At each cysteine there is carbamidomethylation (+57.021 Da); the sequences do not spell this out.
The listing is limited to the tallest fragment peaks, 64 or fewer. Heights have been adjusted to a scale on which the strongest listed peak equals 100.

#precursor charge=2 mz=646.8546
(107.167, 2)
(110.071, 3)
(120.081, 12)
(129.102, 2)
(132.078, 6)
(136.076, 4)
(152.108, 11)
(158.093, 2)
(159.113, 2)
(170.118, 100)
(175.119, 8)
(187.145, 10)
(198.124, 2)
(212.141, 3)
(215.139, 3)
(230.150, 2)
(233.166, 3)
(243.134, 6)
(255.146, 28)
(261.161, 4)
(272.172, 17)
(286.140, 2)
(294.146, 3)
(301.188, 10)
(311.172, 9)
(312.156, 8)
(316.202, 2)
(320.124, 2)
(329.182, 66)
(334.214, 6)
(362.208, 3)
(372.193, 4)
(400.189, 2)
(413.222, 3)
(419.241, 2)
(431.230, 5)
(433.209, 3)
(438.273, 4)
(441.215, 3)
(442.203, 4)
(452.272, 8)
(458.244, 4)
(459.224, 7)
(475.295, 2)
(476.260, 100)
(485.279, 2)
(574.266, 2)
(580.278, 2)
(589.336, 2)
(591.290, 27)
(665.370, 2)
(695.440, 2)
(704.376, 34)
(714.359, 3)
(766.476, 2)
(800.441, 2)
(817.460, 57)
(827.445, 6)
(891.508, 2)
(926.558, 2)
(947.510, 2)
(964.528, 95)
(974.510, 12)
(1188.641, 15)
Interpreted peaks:
| m/z | ion |
|---|---|
| 175.119 | y1 +R |
| 272.172 | y2 +P |
| 419.241 | y3 +F |
| 476.260 | y4 +G |
| 591.290 | y5 +D |
| 704.376 | y6 +I |
| 964.528 | y8 +FL |
| 329.182 | b2 +NK[+86.0368] |
| 589.336 | b4 +FL |
| 158.093 | y1-NH3 |
| 255.146 | y2-NH3 |
| 574.266 | y5-NH3 |
| 311.172 | b2-H2O |
| 312.156 | b2-NH3 |
| 458.244 | b3-H2O |
| 459.224 | b3-NH3 |
| 301.188 | a2 |
| 233.166 | FL-CO internal |
| 261.161 | FL internal |
| 286.140 | IDG internal |
| 320.124 | DGF internal |
| 334.214 | K[+86.0368]F-CO internal |
| 362.208 | K[+86.0368]F internal |
| 433.209 | IDGF internal |
| 475.295 | K[+86.0368]FL internal |
| 120.081 | imm(F) |
Top candidate: NK[+86.0368]FLIDGFPR
Assignment confidence: 90%
Runners-up: none found
Elemental formula: C61H93N15O16
Calculated monoisotopic mass: 1291.6925 Da
Matched intensity: 60%
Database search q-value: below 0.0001
Protein's organism: Mus musculus
Precursor neutral mass: 1291.695 Da

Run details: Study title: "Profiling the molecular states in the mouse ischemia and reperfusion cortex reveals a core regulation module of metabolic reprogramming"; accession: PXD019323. The sample material stems from Mus musculus. Digest: trypsin. Fragment spectra were generated by HCD and measured on Q Exactive Plus.